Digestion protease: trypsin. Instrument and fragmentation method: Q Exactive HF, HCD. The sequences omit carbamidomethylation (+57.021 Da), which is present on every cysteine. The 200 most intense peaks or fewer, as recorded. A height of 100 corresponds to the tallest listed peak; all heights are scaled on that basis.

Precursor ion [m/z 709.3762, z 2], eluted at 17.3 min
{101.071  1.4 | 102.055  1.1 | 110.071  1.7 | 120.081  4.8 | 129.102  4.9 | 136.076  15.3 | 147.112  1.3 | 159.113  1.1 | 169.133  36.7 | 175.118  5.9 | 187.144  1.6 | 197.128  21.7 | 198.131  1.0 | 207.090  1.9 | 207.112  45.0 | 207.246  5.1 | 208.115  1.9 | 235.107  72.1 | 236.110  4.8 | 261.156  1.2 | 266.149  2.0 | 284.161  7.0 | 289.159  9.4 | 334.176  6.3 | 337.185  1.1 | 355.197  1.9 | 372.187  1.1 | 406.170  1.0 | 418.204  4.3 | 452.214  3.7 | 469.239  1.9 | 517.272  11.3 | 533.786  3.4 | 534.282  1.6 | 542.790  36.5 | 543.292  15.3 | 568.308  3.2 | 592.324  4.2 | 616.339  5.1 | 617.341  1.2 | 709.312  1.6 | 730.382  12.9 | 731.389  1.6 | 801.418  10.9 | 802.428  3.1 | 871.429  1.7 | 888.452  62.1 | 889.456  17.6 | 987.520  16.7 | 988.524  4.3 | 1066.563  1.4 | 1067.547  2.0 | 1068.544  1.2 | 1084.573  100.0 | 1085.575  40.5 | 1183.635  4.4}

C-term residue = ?
Arginine, i.e. R.

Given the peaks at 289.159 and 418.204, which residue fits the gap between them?
The step is 129.045; glutamate (E) has residue mass 129.043 and matches it.

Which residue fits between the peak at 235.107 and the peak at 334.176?
The two peaks differ by 99.069; this matches valine (V), residue mass 99.068.

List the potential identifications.
AYVPVSANVVENR
Certainty: 99%

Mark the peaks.
y_1 175.118
y_2 289.159
y_3 418.204
y_4 517.272
y_5 616.339
y_6 730.382
y_7 801.418
y_8 888.452
y_9 987.520
y_10 1084.573
y_10^2 542.790
y_11 1183.635
y_11^2 592.324
b_2 235.107
b_3 334.176
y_8-17 871.429
y_10-18 1066.563
y_10-17 1067.547
y_10-18^2 533.786
a_2 207.112
int VP-28 169.133
int VP 197.128
int PVS-18 266.149
int PVS 284.161
int PVSA 355.197
int VSAN 372.187
int PVSAN 469.239
int PVSANV 568.308
E immonium 102.055
Y immonium 136.076
int VP 13C 198.131
a_2 13C 208.115
b_2 13C 236.110
y_10^2 13C 543.292
y_5 13C 617.341
y_6 13C 731.389
y_7 13C 802.428
y_8 13C 889.456
y_9 13C 988.524
y_10-17 13C 1068.544
y_10 13C 1085.575

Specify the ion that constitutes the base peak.
You are looking at y_10 at m/z 1084.573, which corresponds to the last 10 residues (PVSANVVENR), charge 1+.

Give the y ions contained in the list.
y1, y2, y3, y4, y5, y6, y7, y8, y9, y10 and y11.